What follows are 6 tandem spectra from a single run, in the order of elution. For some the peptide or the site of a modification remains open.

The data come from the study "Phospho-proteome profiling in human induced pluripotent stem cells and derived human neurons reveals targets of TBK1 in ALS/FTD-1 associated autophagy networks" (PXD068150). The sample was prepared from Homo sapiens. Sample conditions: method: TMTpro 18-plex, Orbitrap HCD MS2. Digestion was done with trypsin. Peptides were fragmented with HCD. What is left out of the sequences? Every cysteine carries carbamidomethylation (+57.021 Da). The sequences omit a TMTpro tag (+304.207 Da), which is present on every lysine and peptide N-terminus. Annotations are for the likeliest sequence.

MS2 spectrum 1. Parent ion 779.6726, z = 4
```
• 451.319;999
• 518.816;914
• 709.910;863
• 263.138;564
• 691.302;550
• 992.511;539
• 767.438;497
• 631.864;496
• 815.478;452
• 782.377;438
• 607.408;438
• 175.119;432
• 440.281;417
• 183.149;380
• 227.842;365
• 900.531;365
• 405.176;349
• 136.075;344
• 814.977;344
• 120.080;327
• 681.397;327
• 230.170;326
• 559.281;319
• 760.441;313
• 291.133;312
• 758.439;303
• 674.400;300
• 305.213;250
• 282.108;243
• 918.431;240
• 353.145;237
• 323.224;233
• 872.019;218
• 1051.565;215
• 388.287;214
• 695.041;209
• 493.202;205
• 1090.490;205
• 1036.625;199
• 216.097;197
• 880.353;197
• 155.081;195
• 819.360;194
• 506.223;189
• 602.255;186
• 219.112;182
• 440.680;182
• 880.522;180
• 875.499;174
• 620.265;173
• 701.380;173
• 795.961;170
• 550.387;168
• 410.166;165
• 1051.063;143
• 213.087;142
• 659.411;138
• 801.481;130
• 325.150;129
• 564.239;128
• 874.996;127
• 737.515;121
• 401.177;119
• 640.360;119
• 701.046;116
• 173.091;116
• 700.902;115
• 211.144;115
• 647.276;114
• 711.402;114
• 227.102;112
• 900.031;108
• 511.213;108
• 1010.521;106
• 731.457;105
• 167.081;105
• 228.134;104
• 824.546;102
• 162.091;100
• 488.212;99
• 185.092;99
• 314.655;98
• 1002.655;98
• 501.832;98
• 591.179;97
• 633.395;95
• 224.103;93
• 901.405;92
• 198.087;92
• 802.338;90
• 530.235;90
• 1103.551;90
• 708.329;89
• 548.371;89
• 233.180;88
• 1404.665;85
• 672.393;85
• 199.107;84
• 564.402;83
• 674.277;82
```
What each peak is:
175.12: y1
305.21: intact tag
314.66: y6-H3PO4++
440.68: y8++
488.21: y9-H2O++
518.82: b4++
559.28: y5
631.86: b6++
672.39: b7-H2O++
681.40: b7++
700.90: b8-H2O++
709.91: b8++
758.44: b9++
782.38: y8-H3PO4
814.98: b10++
815.48: b10++ 13C
824.55: b2
880.35: y8
900.03: b12++
992.51: y10-H3PO4
1036.63: b4
1090.49: y10
Assignment: SKPDPEVGPLLGVQPLPGS[+79.9663]PTADR 0.99

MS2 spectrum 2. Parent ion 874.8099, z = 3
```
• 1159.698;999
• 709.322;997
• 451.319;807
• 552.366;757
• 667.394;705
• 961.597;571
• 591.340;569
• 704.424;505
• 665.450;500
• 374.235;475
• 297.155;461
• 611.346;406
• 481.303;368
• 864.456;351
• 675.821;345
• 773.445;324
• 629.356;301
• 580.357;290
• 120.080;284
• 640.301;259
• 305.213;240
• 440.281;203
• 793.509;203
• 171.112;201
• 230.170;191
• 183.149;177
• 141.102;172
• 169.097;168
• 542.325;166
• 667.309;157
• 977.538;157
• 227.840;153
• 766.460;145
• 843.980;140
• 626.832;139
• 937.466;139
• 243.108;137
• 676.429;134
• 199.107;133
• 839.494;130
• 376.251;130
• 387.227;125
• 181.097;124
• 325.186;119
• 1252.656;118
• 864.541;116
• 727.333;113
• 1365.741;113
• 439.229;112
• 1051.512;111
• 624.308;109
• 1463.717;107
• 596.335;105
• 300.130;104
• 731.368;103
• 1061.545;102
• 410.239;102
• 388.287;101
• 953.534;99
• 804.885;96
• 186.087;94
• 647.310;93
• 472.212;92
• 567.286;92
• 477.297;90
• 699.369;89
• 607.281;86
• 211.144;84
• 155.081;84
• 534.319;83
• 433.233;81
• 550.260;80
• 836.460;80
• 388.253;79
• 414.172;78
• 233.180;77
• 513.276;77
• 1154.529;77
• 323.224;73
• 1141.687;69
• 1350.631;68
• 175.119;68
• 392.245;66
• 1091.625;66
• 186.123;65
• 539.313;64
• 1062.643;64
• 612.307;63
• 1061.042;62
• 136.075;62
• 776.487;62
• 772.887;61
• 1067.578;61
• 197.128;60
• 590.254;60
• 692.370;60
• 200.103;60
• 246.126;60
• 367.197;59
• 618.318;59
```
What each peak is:
141.10: internal PA-CO
169.10: internal PA
171.11: internal GI
181.10: internal PT-H2O
183.15: internal PL-CO
186.09: internal QG
199.11: internal PT
200.10: internal AQ
211.14: internal PL
243.11: internal NQ
297.16: internal PAQ
300.13: internal NQG
305.21: intact tag
325.19: internal PLN
367.20: internal PTPA
388.25: y4-H2O++
410.24: internal PAQL
414.17: internal NNQG
439.23: internal PLNN
451.32: y1
472.21: b1
481.30: y6++
542.33: b3-H3PO4
552.37: y2
567.29: internal PLNNQ
580.36: y8++
612.31: a3
624.31: internal PLNNQG
629.36: b4-H3PO4
640.30: b3
665.45: y3
709.32: b4-H2O
727.33: b4
776.49: y4-NH3
793.51: y4
839.49: b6-H3PO4
864.54: y5
937.47: b6
953.53: b7-H3PO4
961.60: y6
1051.51: b7
1062.64: y7
1067.58: b8-H3PO4
1141.69: y8-H2O
1159.70: y8
1252.66: b10-H3PO4
1350.63: b10
1365.74: b11-H3PO4
1463.72: b11
Assignment: S[+79.9663]PASPLNNQGIPTPAQLTK 0.99

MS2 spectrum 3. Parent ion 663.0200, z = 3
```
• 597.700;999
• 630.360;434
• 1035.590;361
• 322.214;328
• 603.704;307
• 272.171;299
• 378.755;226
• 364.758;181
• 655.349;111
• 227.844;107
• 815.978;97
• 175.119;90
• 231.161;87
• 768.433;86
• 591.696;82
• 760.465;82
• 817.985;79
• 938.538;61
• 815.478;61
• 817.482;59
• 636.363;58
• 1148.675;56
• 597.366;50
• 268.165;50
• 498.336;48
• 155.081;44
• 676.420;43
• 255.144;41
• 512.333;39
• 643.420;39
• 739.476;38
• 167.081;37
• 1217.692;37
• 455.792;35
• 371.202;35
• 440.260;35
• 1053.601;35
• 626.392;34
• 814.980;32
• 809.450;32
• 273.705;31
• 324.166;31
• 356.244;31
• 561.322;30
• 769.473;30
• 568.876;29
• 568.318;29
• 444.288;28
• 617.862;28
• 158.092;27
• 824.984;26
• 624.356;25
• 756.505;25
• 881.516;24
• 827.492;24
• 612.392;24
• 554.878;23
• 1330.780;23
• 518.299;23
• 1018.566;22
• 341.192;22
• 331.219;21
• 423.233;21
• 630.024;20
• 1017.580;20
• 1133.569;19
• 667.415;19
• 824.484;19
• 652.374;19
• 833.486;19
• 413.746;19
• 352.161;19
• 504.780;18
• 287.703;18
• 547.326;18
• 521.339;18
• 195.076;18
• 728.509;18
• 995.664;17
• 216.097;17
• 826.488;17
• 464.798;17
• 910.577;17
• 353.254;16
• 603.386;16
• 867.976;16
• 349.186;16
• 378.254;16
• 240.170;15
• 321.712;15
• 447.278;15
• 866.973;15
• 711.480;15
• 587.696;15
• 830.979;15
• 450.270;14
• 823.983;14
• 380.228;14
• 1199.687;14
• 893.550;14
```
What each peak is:
155.08: internal PG
158.09: y1-NH3
175.12: y1
216.10: internal SQ
231.16: b1++
255.14: y2-NH3
268.17: internal LPG
272.17: y2
287.70: b2++
322.21: b3-H3PO4++
341.19: y3-H3PO4
371.20: b3++
378.76: b4-H3PO4++
440.26: y4-H3PO4
455.79: b6-H3PO4++
504.78: b6++
512.33: b7-H3PO4++
518.30: y10-H3PO4++
561.32: b7++
568.32: y5-H3PO4
568.88: b8-H3PO4++
612.39: b9-H3PO4++
617.86: b8++
630.36: precursor-H3PO4+++
643.42: b3-H3PO4
652.37: b9-H2O++
655.35: y6-H3PO4
676.42: b10-H3PO4++
756.51: b4-H3PO4
768.43: y7-H3PO4
809.45: b12-H3PO4++
881.52: y8-H3PO4
910.58: b6-H3PO4
938.54: y9-H3PO4
1035.59: y10-H3PO4
1133.57: y10
1148.68: y11-H3PO4
1217.69: b8-NH3
Assignment: RLS[+79.9663]LPGLLSQVS[+79.9663]PR 0.99

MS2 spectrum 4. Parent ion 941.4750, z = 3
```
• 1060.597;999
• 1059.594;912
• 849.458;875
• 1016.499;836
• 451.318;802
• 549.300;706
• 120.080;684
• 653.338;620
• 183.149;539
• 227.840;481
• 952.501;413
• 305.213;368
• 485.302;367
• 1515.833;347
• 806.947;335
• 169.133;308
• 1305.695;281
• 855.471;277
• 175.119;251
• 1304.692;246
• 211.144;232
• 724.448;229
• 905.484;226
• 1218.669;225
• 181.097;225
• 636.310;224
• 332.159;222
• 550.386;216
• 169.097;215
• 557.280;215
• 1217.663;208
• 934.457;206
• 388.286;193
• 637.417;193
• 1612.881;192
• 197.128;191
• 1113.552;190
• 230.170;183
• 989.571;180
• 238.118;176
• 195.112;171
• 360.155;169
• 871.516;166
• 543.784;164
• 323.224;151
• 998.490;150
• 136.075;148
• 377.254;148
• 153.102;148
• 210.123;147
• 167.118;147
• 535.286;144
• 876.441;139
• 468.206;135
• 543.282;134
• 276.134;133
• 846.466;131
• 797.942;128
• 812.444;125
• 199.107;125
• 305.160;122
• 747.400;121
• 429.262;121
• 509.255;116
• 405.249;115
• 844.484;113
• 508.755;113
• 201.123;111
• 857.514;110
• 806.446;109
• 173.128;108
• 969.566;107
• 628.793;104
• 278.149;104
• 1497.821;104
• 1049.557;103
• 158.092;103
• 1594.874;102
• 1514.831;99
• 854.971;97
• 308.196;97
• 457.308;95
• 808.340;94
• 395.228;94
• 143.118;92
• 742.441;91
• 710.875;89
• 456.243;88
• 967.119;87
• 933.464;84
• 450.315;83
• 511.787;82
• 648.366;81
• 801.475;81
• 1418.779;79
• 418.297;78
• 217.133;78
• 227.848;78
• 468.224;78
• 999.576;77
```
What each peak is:
120.08: imm(F)
136.08: imm(Y)
158.09: y1-NH3
175.12: y1
305.16: y2-NH3
305.21: intact tag
308.20: internal PPL
332.16: internal PAY
395.23: internal PPLS
405.25: internal PPPL
456.24: internal PLSGT
468.22: y3-NH3
485.30: b2-CH4SO
549.30: b2
636.31: y5-NH3
653.34: y5
747.40: b4
806.45: y15++
812.44: b5-CH4SO
846.47: y16-NH3++
849.46: y7
854.97: y16++
876.44: b5
933.46: b6
1016.50: b7-H3PO4
1059.59: y9
1060.60: y9 13C
1113.55: b8-H3PO4
1217.66: y11
1218.67: y11 13C
1304.69: y12
1305.70: y12 13C
1514.83: y14
Assignment: PM[+15.9949]PTEGT[+79.9663]PPPLSGTPIPVPAYFR 0.99

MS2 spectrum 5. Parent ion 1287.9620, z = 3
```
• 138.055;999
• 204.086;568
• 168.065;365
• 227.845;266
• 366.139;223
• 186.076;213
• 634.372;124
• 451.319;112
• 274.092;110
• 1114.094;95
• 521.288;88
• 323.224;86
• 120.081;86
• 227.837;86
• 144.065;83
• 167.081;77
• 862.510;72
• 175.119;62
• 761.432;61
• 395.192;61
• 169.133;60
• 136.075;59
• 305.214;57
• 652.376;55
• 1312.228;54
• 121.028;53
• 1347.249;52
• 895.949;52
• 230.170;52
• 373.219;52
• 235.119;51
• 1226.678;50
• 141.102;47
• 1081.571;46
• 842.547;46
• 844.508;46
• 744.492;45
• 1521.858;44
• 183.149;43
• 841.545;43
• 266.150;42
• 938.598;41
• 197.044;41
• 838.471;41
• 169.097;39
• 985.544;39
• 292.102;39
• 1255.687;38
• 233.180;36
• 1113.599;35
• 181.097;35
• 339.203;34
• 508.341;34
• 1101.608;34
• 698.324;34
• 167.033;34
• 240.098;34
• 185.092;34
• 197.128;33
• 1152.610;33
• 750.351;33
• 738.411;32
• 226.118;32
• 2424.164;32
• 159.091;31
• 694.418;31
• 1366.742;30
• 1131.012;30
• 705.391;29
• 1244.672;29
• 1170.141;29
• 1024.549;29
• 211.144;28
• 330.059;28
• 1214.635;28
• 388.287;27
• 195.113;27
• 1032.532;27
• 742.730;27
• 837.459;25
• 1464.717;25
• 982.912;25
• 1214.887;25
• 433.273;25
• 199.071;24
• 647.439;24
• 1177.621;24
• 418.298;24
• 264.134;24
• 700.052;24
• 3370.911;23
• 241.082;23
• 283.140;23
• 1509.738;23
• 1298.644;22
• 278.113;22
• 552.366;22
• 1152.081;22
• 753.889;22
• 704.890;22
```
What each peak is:
136.08: imm(Y)
159.09: imm(W)
305.21: intact tag
339.20: y3-NH3++
451.32: y1
508.34: y2
521.29: b2
634.37: b3
694.42: y3
838.47: y5
844.51: b5
895.95: y15++
1024.55: y6
1081.57: y7
1101.61: b7
1152.61: y8
Assignment: SEIPLQEQNYLAVDS[+79.9663]PPSGGGWAGWGSWGK 0.85

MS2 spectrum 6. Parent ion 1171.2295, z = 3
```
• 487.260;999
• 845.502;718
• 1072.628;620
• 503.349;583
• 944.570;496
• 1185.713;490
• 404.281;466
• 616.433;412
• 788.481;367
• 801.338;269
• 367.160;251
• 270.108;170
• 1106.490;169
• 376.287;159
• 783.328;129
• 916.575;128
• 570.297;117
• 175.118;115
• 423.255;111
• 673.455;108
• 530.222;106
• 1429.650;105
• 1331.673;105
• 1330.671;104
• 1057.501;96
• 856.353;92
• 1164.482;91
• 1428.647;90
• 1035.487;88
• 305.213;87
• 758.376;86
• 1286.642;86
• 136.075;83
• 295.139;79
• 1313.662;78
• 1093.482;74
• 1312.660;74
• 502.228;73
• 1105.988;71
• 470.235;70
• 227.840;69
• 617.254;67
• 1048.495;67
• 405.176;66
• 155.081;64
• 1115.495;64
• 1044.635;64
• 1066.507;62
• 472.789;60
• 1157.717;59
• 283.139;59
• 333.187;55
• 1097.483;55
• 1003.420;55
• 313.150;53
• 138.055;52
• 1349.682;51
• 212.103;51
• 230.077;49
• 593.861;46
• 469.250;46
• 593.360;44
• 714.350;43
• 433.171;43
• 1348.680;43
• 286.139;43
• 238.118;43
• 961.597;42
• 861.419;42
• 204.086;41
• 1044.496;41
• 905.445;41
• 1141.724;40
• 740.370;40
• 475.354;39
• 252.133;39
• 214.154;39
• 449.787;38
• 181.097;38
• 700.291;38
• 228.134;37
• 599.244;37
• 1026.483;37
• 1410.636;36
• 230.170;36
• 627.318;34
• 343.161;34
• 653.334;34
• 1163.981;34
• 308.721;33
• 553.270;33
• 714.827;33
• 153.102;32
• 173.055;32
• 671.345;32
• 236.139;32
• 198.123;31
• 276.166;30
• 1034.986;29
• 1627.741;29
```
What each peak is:
136.08: imm(Y)
155.08: internal PG
173.06: internal GD
175.12: y1
212.10: internal PGG
228.13: internal VQ
230.08: internal GDG
252.13: internal PPG
270.11: internal PGD
276.17: y2
286.14: internal LGD
305.21: intact tag
313.15: internal PGGT
333.19: y3
343.16: internal LGDG
367.16: internal PPGD
376.29: a1
404.28: b1
433.17: internal PGDY
469.25: y5-H2O
470.24: y5-NH3
475.35: a2
487.26: y5
503.35: b2
530.22: internal PPGDY
570.30: y6-H3PO4
616.43: b3
617.25: internal PPGDYS
671.35: y7-H3PO4
673.46: b4
714.83: y14++
758.38: y8-H3PO4
788.48: b5
845.50: b6
856.35: y8
905.45: y9-H3PO4
916.58: a7
944.57: b7
1003.42: y9
1044.64: a8
1072.63: b8
1157.72: a9
1163.98: y22++
1164.48: y22++ 13C
1185.71: b9
1330.67: y14-H3PO4
1331.67: y14-H3PO4 13C
1410.64: y14-H2O
1428.65: y14
1429.65: y14 13C
Assignment: VVLGDGVQLPPGDYSTT[+79.9663]PGGTLFSTT[+79.9663]PGGTR 0.50; alternatively VVLGDGVQLPPGDYS[+79.9663]TTPGGTLFSTT[+79.9663]PGGTR 0.20; alternatively VVLGDGVQLPPGDY[+79.9663]STTPGGTLFSTT[+79.9663]PGGTR 0.15; alternatively VVLGDGVQLPPGDYST[+79.9663]TPGGTLFSTT[+79.9663]PGGTR 0.10